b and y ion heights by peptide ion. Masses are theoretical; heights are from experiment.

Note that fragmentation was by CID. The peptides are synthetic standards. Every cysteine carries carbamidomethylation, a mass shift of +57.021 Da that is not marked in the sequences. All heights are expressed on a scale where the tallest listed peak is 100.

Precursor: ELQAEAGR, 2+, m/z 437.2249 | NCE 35
303.178 ... 100 "y3+"
503.257 ... 92 "y5+"
372.704 ... 55 "y7++"
432.220 ... 49 "y4+"
232.140 ... 49 "y2+"
316.162 ... 34 "y6++"
631.316 ... 28 "y6+"
175.119 ... 16 "y1+"
371.193 ... 14 "b3+"
699.331 ... 13 "b7+"
243.134 ... 11 "b2+"
642.309 ... 10 "b6+"
571.272 ... 9 "b5+"
744.400 ... 8 "y7+"
442.230 ... 2 "b4+"
252.132 ... 1 "y5++"

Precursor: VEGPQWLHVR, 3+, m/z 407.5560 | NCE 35
496.775 ... 100 "y8++"
229.118 ... 22 "b2+"
561.296 ... 15 "y9++"
468.264 ... 4 "y7++"
286.140 ... 2 "b3+"
355.708 ... 1 "y5++"
175.119 ... 1 "y1+"
524.330 ... 1 "y4+"
411.246 ... 1 "y3+"
419.738 ... 1 "y6++"
274.187 ... 1 "y2+"
511.251 ... 1 "b5+"
710.410 ... 1 "y5+"
474.240 ... 1 "b8++"
262.669 ... 1 "y4++"
697.330 ... 1 "b6+"
838.468 ... 1 "y6+"
206.127 ... 1 "y3++"
810.414 ... 1 "b7+"
947.473 ... 1 "b8+"

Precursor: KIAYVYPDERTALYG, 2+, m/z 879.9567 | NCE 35
1184.558 ... 100 "y10+"
1021.495 ... 83 "y9+"
809.415 ... 70 "y7+"
842.441 ... 42 "b14++"
950.498 ... 42 "b8+"
760.909 ... 42 "b13++"
738.419 ... 39 "b6+"
1283.627 ... 32 "y11+"
575.355 ... 24 "b5+"
1517.727 ... 23 "y13+"
1446.690 ... 15 "y12+"
476.287 ... 8 "b4+"
704.367 ... 6 "b12++"
924.442 ... 6 "y8+"
680.373 ... 6 "y6+"
1630.811 ... 4 "y14+"
313.223 ... 4 "b3+"
618.325 ... 3 "b10++"
835.471 ... 2 "b7+"
1079.541 ... 2 "b9+"
1407.727 ... 2 "b12+"
1336.690 ... 2 "b11+"
1520.811 ... 2 "b13+"
1235.642 ... 1 "b10+"
423.224 ... 1 "y4+"
511.251 ... 1 "y9++"
592.783 ... 1 "y10++"
405.211 ... 1 "y7++"
540.274 ... 1 "b9++"
759.367 ... 1 "y13++"
418.239 ... 1 "b7++"
352.187 ... 1 "y3+"
524.271 ... 1 "y5+"
642.317 ... 1 "y11++"

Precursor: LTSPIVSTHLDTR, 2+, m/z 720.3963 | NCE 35
613.330 ... 100 "y11++"
569.814 ... 92 "y10++"
1164.626 ... 72 "b11+"
276.167 ... 55 "y2+"
698.408 ... 49 "b7+"
829.416 ... 48 "y7+"
928.485 ... 28 "y8+"
663.854 ... 20 "y12++"
1138.621 ... 18 "y10+"
641.337 ... 17 "y5+"
742.384 ... 13 "y6+"
611.376 ... 9 "b6+"
1041.569 ... 7 "y9+"
504.278 ... 7 "y4+"
633.340 ... 7 "b12++"
512.308 ... 6 "b5+"
936.515 ... 6 "b9+"
1049.599 ... 6 "b10+"
391.194 ... 6 "y3+"
399.224 ... 5 "b4+"
521.288 ... 5 "y9++"
1225.654 ... 4 "y11+"
464.746 ... 4 "y8++"
799.456 ... 4 "b8+"
1265.674 ... 4 "b12+"
415.212 ... 2 "y7++"
215.139 ... 2 "b2+"
302.171 ... 1 "b3+"
1326.701 ... 1 "y12+"

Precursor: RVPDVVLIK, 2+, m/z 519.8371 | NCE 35
779.477 ... 100 "b7+"
666.393 ... 79 "b6+"
892.561 ... 56 "b8+"
468.257 ... 54 "b4+"
571.418 ... 39 "y5+"
260.197 ... 22 "y2+"
567.325 ... 21 "b5+"
373.281 ... 15 "y3+"
390.242 ... 14 "b7++"
333.700 ... 9 "b6++"
783.497 ... 6 "y7+"
446.784 ... 4 "b8++"
472.349 ... 4 "y4+"
882.566 ... 4 "y8+"
256.177 ... 3 "b2+"
147.113 ... 2 "y1+"
392.252 ... 1 "y7++"
284.166 ... 1 "b5++"
441.787 ... 1 "y8++"
686.445 ... 1 "y6+"
353.230 ... 1 "b3+"
286.213 ... 1 "y5++"

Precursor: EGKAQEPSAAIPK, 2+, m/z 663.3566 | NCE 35
1082.548 ... 100 "b11+"
683.409 ... 77 "y7+"
244.166 ... 67 "y2+"
1011.547 ... 51 "y10+"
598.835 ... 45 "y12++"
570.325 ... 36 "y11++"
812.451 ... 35 "y8+"
940.510 ... 31 "y9+"
643.305 ... 27 "b6+"
386.203 ... 11 "b4+"
514.262 ... 10 "b5+"
969.464 ... 9 "b10+"
357.250 ... 7 "y3+"
315.166 ... 7 "b3+"
590.304 ... 5 "b12++"
428.287 ... 4 "y4+"
485.235 ... 3 "b10++"
898.427 ... 3 "b9+"
506.277 ... 3 "y10++"
499.324 ... 3 "y5+"
586.356 ... 2 "y6+"
1179.600 ... 2 "b12+"
449.717 ... 1 "b9++"
541.777 ... 1 "b11++"
740.357 ... 1 "b7+"
406.729 ... 1 "y8++"
827.389 ... 1 "b8+"
342.208 ... 1 "y7++"
322.156 ... 1 "b6++"
1196.663 ... 1 "y12+"
414.198 ... 1 "b8++"
187.071 ... 1 "b2+"

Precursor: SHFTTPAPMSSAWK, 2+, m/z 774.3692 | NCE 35
974.476 ... 100 "y9+"
1176.572 ... 38 "y11+"
1323.640 ... 34 "y12+"
574.262 ... 22 "b5+"
372.167 ... 22 "b3+"
538.266 ... 22 "y10++"
1075.524 ... 19 "y10+"
742.352 ... 11 "b7+"
806.387 ... 10 "y7+"
225.098 ... 7 "b2+"
473.214 ... 7 "b4+"
877.424 ... 3 "y8+"
730.853 ... 3 "y13++"
1401.626 ... 3 "b13+"
1215.546 ... 2 "b12+"
529.242 ... 2 "b10++"
701.316 ... 2 "b13++"
333.192 ... 2 "y2+"
1057.477 ... 2 "b10+"
588.790 ... 2 "y11++"
671.315 ... 2 "b6+"
662.324 ... 1 "y12++"
578.293 ... 1 "y5+"
1144.509 ... 1 "b11+"
970.445 ... 1 "b9+"
491.261 ... 1 "y4+"
608.277 ... 1 "b12++"
487.742 ... 1 "y9++"
420.206 ... 1 "b8++"
839.405 ... 1 "b8+"
439.215 ... 1 "y8++"
404.229 ... 1 "y3+"

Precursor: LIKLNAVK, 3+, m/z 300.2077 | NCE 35
336.724 ... 100 "y6++"
393.266 ... 98 "y7++"
227.175 ... 8 "b2+"
544.345 ... 4 "y5+"
317.218 ... 3 "y3+"
147.113 ... 2 "y1+"
246.181 ... 1 "y2+"
431.261 ... 1 "y4+"
327.221 ... 1 "b6++"
291.702 ... 1 "b5++"
468.354 ... 1 "b4+"
272.676 ... 1 "y5++"
355.270 ... 1 "b3+"
159.113 ... 1 "y3++"
376.755 ... 1 "b7++"
234.681 ... 1 "b4++"
672.440 ... 1 "y6+"
216.134 ... 1 "y4++"
582.397 ... 1 "b5+"
653.434 ... 1 "b6+"
752.503 ... 1 "b7+"
123.594 ... 1 "y2++"
178.139 ... 1 "b3++"

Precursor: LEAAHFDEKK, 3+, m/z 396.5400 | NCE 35
473.243 ... 100 "y8++"
537.764 ... 32 "y9++"
243.134 ... 26 "b2+"
437.725 ... 6 "y7++"
275.208 ... 6 "y2+"
521.254 ... 5 "b9++"
457.206 ... 4 "b8++"
261.637 ... 3 "b5++"
402.206 ... 3 "y6++"
333.676 ... 3 "y5++"
147.113 ... 3 "y1+"
519.277 ... 3 "y4+"
522.267 ... 2 "b5+"
385.208 ... 2 "b4+"
404.250 ... 2 "y3+"
666.346 ... 2 "y5+"
913.405 ... 2 "b8+"
314.171 ... 1 "b3+"
335.171 ... 1 "b6++"
784.362 ... 1 "b7+"
202.629 ... 1 "y3++"
803.405 ... 1 "y6+"
669.336 ... 1 "b6+"
138.108 ... 1 "y2++"
260.142 ... 1 "y4++"

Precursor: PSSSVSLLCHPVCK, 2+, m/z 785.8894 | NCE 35
1113.554 ... 100 "y9+"
913.438 ... 77 "y7+"
1068.514 ... 74 "b10+"
503.265 ... 69 "y4+"
800.354 ... 51 "y6+"
1026.522 ... 33 "y8+"
640.324 ... 32 "y5+"
693.847 ... 30 "y12++"
1264.635 ... 23 "b12+"
737.363 ... 21 "y13++"
307.143 ... 16 "y2+"
1212.623 ... 15 "y10+"
712.837 ... 13 "b13++"
771.425 ... 11 "b8+"
658.341 ... 9 "b7+"
458.225 ... 9 "b5+"
1299.655 ... 7 "y11+"
931.455 ... 6 "b9+"
406.212 ... 6 "y3+"
1424.666 ... 6 "b13+"
1386.687 ... 4 "y12+"
632.821 ... 4 "b12++"
650.331 ... 4 "y11++"
359.156 ... 3 "b4+"
545.257 ... 3 "b6+"
557.281 ... 3 "y9++"
1165.567 ... 3 "b11+"
534.761 ... 2 "b10++"
272.124 ... 2 "b3+"
1473.719 ... 2 "y13+"
606.815 ... 2 "y10++"
583.287 ... 1 "b11++"
457.223 ... 1 "y7++"
513.765 ... 1 "y8++"

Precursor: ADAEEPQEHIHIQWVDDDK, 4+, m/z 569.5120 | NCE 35
560.749 ... 100 "b10++"
187.071 ... 97 "b2+"
880.424 ... 97 "y14++"
262.140 ... 90 "y2+"
554.934 ... 82 "y13+++"
749.850 ... 57 "b13++"
258.108 ... 40 "b3+"
685.820 ... 39 "b12++"
696.992 ... 31 "y17+++"
516.194 ... 29 "b5+"
387.151 ... 27 "b4+"
777.341 ... 25 "y6+"
629.278 ... 22 "b11++"
492.194 ... 22 "y4+"
703.347 ... 20 "y11++"
842.889 ... 19 "b14++"
377.167 ... 18 "y3+"
633.627 ... 18 "b16+++"
767.868 ... 17 "y12++"
634.817 ... 16 "y10++"
578.275 ... 13 "y9++"
870.348 ... 12 "b8+"
469.233 ... 11 "y11+++"
892.424 ... 11 "b15++"
453.204 ... 10 "y7++"
741.305 ... 10 "b7+"
905.400 ... 9 "y7+"
591.262 ... 9 "y5+"
1009.466 ... 5 "y16++"
1018.484 ... 5 "y8+"
831.897 ... 5 "y13++"
296.135 ... 4 "y5++"
613.246 ... 4 "b6+"
949.937 ... 3 "b16++"
504.207 ... 3 "b9++"
389.174 ... 3 "y6++"
423.547 ... 2 "y10+++"
562.262 ... 2 "b14+++"
457.549 ... 2 "b12+++"
189.087 ... 1 "y3++"
385.852 ... 1 "y9+++"
1268.627 ... 1 "y10+"
1120.491 ... 1 "b10+"
1498.692 ... 1 "b13+"
1044.985 ... 1 "y17++"
1370.634 ... 1 "b12+"

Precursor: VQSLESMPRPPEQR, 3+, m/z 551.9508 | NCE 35
713.859 ... 100 "y12++"
670.343 ... 11 "y11++"
613.801 ... 8 "y10++"
228.134 ... 8 "b2+"
440.243 ... 4 "y7++"
777.888 ... 4 "y13++"
303.178 ... 3 "y2+"
505.764 ... 2 "y8++"
676.337 ... 2 "b12++"
315.166 ... 1 "b3+"
626.326 ... 1 "y5+"
529.273 ... 1 "y4+"
428.250 ... 1 "b4+"
775.365 ... 1 "b7+"
432.220 ... 1 "y3+"
1125.572 ... 1 "b10+"
549.280 ... 1 "y9++"
644.325 ... 1 "b6+"
611.816 ... 1 "b11++"
313.666 ... 1 "y5++"
514.763 ... 1 "b9++"
391.717 ... 1 "y6++"
175.119 ... 1 "y1+"
557.293 ... 1 "b5+"
740.367 ... 1 "b13++"
872.418 ... 1 "b8+"
1028.519 ... 1 "b9+"
265.140 ... 1 "y4++"

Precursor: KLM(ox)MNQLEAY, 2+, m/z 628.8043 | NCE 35
538.267 ... 100 "b9++"
1004.490 ... 61 "b8+"
1075.527 ... 31 "b9+"
253.118 ... 21 "y2+"
502.749 ... 18 "b8++"
875.448 ... 18 "b7+"
762.364 ... 8 "b6+"
520.262 ... 8 "b4+"
182.081 ... 6 "y1+"
382.161 ... 5 "y3+"
438.228 ... 4 "b7++"
495.245 ... 4 "y4+"
389.222 ... 4 "b3+"
868.387 ... 3 "y7+"
737.346 ... 3 "y6+"
634.305 ... 1 "b5+"
1015.422 ... 1 "y8+"
1128.506 ... 1 "y9+"
381.685 ... 1 "b6++"
242.186 ... 1 "b2+"
623.304 ... 1 "y5+"